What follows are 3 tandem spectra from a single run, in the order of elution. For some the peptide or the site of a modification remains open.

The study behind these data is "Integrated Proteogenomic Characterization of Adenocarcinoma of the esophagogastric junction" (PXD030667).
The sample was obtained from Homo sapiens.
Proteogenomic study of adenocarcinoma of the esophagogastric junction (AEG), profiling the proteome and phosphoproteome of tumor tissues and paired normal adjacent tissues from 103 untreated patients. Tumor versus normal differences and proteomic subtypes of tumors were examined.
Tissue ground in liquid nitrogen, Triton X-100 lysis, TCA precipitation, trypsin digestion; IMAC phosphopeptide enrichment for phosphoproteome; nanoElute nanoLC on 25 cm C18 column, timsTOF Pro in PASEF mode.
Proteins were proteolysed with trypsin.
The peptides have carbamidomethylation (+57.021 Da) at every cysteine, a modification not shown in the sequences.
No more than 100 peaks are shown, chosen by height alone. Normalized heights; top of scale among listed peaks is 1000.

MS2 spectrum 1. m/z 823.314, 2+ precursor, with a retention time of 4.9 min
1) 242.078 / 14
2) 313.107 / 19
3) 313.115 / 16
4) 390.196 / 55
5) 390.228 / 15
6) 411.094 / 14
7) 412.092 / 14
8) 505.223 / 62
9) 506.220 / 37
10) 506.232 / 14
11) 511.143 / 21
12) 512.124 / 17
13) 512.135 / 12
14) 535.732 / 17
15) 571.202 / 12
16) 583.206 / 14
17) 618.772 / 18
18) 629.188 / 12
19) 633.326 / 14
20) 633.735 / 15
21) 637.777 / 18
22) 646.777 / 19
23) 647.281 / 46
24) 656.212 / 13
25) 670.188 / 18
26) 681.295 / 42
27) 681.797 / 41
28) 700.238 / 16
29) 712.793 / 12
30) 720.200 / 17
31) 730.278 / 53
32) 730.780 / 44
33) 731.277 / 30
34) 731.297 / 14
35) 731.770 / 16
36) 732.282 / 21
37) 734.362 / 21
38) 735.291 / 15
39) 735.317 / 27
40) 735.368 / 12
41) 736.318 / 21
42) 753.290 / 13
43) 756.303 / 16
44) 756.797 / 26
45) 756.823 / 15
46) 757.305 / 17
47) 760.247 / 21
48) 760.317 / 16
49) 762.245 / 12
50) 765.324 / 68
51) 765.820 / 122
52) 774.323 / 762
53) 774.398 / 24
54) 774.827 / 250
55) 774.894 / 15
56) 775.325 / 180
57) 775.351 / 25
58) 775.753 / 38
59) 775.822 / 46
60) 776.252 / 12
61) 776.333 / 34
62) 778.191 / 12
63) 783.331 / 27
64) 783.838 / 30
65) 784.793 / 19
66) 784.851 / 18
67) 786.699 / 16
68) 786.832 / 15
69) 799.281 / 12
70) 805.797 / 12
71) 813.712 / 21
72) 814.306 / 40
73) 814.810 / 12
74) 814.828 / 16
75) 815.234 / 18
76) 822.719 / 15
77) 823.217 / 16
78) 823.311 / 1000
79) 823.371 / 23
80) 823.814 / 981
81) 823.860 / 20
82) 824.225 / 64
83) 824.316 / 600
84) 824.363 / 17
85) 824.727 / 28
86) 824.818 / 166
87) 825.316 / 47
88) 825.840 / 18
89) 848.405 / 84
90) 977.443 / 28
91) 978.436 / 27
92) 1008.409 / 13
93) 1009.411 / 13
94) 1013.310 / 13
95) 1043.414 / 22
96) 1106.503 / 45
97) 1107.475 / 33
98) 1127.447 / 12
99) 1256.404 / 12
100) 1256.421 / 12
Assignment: ADS(ph)GEEENTKN(deam)GGEK
Reliability: about even, 40%
Alternative assignments: something else, about even, 60%
Fragment assignments: 823.311 prec^2, 823.814 prec^2 iso1, 774.323 prec-H3PO4^2, 824.316 prec^2 iso2, 774.827 prec-H3PO4^2 iso1, 775.325 prec-H3PO4^2 iso2, 824.818 prec^2 iso3, 848.405 y8, 505.223 y5, 390.196 y4, 730.278 y13^2, 775.822 prec-H3PO4^2 iso3, 1106.503 y10, 730.780 y13^2 iso1, 681.295 y13-H3PO4^2, 681.797 y13-H3PO4^2 iso1, 814.306 prec-H2O^2, 731.277 y13^2 iso2, 977.443 y9, 1043.414 b10-H3PO4, 734.362 y7, 646.777 y12^2, 637.777 y12-H2O^2, 313.115 b4-H3PO4, 700.238 b7-H3PO4, 633.326 y6, 411.094 b4, 1013.310 b9, 814.810 prec-H2O^2 iso1, 571.202 b10^2, 1256.421 b11, 735.368 y7 iso1

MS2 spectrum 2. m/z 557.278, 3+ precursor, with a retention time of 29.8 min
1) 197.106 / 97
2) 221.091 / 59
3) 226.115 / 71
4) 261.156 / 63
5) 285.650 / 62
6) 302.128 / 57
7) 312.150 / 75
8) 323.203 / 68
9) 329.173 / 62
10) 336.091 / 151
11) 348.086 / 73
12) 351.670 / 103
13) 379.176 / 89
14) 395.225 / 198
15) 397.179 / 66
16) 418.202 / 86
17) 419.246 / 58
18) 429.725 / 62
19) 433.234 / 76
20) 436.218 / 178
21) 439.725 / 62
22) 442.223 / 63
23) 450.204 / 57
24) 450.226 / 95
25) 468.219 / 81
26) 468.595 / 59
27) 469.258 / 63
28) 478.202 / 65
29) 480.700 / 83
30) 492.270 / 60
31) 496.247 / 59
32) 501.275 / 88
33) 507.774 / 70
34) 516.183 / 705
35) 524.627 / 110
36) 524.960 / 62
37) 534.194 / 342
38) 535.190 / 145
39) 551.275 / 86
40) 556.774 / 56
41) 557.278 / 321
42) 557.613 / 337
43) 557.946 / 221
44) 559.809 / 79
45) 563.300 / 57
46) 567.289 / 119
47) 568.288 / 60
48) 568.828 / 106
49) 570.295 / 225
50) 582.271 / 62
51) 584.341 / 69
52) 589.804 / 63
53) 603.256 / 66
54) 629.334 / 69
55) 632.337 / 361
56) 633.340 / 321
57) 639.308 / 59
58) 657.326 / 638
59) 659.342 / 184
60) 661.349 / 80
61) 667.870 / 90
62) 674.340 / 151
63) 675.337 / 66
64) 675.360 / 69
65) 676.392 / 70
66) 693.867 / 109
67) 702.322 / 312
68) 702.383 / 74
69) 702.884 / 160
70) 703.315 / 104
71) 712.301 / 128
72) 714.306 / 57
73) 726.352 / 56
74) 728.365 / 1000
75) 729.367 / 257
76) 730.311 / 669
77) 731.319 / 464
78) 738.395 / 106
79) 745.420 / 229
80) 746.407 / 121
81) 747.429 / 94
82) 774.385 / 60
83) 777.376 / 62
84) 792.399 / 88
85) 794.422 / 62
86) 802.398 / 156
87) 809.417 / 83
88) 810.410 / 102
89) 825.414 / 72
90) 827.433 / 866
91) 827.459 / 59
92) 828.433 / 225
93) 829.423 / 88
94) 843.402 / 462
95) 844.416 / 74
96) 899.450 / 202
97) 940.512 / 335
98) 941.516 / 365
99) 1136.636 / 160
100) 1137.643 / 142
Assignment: PAS(ph)PTPVIVASHTANK
Reliability: almost certain, 99%
Alternative assignments: -
Source protein: Coatomer subunit beta' (COPB2, P35606); Species: Homo sapiens
Fragment assignments: 728.365 y7, 827.433 y8, 516.183 b5-H2O, 730.311 b7, 657.326 y6, 731.319 b7 iso1, 843.402 b8, 941.516 y9 iso1, 632.337 b7-H3PO4, 534.194 b5, 557.613 prec^3 iso1, 940.512 y9, 557.278 prec^3, 702.322 a7, 729.367 y7 iso1, 745.420 b8-H3PO4, 570.295 y5, 828.433 y8 iso1, 557.946 prec^3 iso2, 395.225 int(PTPV), 436.218 b5-H3PO4, 1136.636 y11, 336.091 b3, 1137.643 y11 iso1, 712.301 b7-H2O, 524.627 prec-H3PO4^3, 568.828 y11^2, 810.410 y8-NH3, 667.870 y13^2, 551.275 prec-H2O^3, 809.417 y8-H2O, 559.809 y11-H2O^2, 433.234 y4, 702.383 y14-H3PO4^2, 397.179 int(ASHT), 261.156 y2, 329.173 y6^2, 524.960 prec-H3PO4^3 iso1, 285.650 y5^2, 639.308 y6-H2O

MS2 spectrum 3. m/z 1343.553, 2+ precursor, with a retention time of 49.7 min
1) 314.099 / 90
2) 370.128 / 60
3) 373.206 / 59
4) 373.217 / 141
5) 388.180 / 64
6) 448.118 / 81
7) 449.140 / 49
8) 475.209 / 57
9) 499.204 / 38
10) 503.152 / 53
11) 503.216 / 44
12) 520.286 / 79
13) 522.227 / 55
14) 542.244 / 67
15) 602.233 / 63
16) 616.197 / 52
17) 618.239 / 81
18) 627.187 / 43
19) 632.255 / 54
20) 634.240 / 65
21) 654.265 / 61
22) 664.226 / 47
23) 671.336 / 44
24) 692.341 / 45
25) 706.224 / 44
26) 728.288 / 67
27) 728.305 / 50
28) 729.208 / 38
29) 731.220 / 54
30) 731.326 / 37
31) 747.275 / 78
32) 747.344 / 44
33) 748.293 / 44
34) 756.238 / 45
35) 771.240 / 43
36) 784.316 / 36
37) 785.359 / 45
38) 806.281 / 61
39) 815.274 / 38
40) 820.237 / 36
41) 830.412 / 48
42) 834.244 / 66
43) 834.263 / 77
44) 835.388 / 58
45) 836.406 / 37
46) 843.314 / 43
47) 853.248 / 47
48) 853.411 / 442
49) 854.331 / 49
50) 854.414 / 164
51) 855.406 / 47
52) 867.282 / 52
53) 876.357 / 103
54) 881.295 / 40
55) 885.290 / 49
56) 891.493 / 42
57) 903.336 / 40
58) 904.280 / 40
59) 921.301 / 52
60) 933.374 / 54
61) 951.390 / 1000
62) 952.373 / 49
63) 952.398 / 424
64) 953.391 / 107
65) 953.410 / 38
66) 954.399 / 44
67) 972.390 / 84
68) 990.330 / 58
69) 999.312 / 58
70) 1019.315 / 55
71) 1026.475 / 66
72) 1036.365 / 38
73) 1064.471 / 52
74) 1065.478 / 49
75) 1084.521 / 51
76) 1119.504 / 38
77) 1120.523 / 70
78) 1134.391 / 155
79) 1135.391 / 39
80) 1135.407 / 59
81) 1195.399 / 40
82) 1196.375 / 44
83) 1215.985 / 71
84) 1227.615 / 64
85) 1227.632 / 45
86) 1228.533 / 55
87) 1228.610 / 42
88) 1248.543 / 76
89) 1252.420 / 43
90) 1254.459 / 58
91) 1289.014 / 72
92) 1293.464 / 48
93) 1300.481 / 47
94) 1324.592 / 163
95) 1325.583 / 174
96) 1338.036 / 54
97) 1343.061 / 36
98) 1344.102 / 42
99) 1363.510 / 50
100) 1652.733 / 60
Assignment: EDEEEDSSNVDLPYIPAENS(ph)PTR
Reliability: highly likely, 90%
Alternative assignments: -
Source protein: ATP-dependent RNA helicase DDX42 (DDX42, Q86XP3); Species: Homo sapiens
Fragment assignments: 951.390 y8, 853.411 y8-H3PO4, 952.398 y8 iso1, 854.414 y8-H3PO4 iso1, 1324.592 y11, 1134.391 b10, 373.217 y3, 834.263 b7, 388.180 int(SSNV), 654.265 y5, 933.374 y8-H2O, 503.152 b4, 921.301 b8, 1064.471 y9, 854.331 y7, 1065.478 y9 iso1, 671.336 int(PYIPAE), 1135.391 b10 iso1, 729.208 b6-H2O